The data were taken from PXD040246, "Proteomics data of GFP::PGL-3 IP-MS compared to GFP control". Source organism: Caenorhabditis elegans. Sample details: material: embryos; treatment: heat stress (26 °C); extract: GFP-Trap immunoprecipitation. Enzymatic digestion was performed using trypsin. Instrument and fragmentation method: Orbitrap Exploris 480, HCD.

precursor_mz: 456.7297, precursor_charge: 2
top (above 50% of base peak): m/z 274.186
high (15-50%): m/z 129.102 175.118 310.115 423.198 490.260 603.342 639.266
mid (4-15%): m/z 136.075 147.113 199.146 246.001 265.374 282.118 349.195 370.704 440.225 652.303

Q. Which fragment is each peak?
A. 175.12 -> y1, 274.19 -> y2, 490.26 -> y4, 603.34 -> y5, 370.70 -> y6++, 310.12 -> b3, 423.20 -> b4, 639.27 -> b6, 282.12 -> a3

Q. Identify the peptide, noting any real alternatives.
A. N[Deamidated]GHLTDVR [98%]

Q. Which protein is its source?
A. NADH dehydrogenase [ubiquinone] 1 alpha subcomplex subunit 6 (nuo-3, O18236), residues 73 to 80.